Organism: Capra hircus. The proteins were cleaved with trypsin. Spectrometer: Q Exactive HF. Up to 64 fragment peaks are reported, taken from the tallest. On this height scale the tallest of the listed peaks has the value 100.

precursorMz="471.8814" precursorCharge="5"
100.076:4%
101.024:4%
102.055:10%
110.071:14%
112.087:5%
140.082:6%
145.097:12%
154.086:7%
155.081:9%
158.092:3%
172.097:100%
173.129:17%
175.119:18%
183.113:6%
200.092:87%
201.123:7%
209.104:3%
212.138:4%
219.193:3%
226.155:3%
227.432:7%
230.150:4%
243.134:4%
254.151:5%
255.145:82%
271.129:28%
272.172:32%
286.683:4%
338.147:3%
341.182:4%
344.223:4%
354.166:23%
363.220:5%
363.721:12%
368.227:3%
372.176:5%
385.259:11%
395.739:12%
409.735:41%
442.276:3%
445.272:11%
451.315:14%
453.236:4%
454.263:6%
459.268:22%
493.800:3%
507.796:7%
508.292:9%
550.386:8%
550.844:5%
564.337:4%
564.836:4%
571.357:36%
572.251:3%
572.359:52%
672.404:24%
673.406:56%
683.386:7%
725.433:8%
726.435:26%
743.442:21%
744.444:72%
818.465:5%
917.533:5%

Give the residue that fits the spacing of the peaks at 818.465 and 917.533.
Delta = 99.068; match: valine (V) (residue mass 99.068).

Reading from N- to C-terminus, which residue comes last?
Lysine (K).

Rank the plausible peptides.
1) (+304.21)-VREEVPLELVEAHVK(+304.21): 0.99

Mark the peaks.
imm. E at 102.055; imm. H at 110.071; imm. R-NH3 at 112.087; y3(2+) at 344.223; b4(2+) at 409.735; y1 at 451.315; b5(2+) at 459.268; y6(2+) at 493.800; b6(2+) at 507.796; y2 at 550.386; b7(2+) at 564.337; b7(2+) 13C at 564.836; b3-NH3 at 672.404; b4 at 818.465; b5 at 917.533